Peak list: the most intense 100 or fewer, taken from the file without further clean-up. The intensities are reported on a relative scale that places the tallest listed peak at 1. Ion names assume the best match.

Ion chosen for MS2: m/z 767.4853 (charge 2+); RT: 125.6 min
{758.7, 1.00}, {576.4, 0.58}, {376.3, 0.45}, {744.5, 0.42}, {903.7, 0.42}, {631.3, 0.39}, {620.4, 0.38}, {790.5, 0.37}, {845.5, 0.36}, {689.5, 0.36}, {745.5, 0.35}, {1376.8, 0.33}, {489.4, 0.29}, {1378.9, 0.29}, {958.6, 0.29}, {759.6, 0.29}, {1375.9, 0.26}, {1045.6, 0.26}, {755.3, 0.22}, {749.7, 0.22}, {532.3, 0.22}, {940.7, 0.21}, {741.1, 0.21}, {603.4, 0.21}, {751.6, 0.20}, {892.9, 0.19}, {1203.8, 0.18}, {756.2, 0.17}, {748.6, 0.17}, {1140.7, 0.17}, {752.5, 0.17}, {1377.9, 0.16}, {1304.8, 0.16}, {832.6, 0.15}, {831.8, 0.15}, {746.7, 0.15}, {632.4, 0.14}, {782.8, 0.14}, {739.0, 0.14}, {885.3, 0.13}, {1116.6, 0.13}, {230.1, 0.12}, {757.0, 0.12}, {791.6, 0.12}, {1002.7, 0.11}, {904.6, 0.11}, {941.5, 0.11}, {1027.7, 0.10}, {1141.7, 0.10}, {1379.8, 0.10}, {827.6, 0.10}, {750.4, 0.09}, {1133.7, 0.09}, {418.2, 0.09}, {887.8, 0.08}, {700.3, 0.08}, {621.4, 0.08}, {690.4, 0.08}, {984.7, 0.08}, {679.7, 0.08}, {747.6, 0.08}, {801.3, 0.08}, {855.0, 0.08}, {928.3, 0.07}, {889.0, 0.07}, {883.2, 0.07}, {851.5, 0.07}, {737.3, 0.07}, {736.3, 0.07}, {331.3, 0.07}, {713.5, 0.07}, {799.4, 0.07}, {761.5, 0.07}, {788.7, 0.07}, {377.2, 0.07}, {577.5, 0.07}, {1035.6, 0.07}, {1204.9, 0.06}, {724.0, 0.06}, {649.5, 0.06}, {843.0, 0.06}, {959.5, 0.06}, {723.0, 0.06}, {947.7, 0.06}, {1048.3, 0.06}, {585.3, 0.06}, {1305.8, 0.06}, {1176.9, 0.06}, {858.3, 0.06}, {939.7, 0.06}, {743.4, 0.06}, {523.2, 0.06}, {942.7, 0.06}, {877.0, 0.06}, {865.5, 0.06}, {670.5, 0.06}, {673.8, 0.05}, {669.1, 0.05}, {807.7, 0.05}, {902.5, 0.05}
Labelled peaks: 331.3 is b(1), 376.3 is y(1), 377.2 is y(1) iso1, 418.2 is b(2), 489.4 is y(2), 532.3 is b(3), 576.4 is y(3), 577.5 is y(3) iso1, 603.4 is a(4), 631.3 is b(4), 632.4 is b(4) iso1, 689.5 is y(4), 690.4 is y(4) iso1, 744.5 is b(5), 758.7 is prec-H2O(2+), 790.5 is y(5), 791.6 is y(5) iso1, 845.5 is b(6), 903.7 is y(6), 904.6 is y(6) iso1, 940.7 is b(7)-H2O, 958.6 is b(7), 959.5 is b(7) iso1, 984.7 is y(7)-H2O, 1002.7 is y(7), 1027.7 is b(8)-H2O, 1045.6 is b(8), 1116.6 is y(8), 1140.7 is b(9)-H2O, 1203.8 is y(9), 1204.9 is y(9) iso1
Proposed sequence: [TMT6plex]-TSNVLTLSLK[TMT6plex] (0.99)
Mods: a TMT 6/10/11-plex tag on the N-terminus and a TMT 6/10/11-plex tag on K10
Elemental formula: C63[13C]8H126N14[15N]2O20
Theoretical neutral mass: 1532.9543 Da
Error: +1.1 ppm
Bond coverage: 9 of 9
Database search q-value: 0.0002
Neutral mass: 1532.956 Da
Order not fixed by the main ion series: none

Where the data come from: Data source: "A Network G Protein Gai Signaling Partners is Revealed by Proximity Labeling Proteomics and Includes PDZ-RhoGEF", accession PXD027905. Sample species: Homo sapiens. Protein cleavage by trypsin. For these measurements the instrument was Orbitrap Fusion and fragmentation was done by CID. The fragment scans are low resolution (about ±0.5 m/z).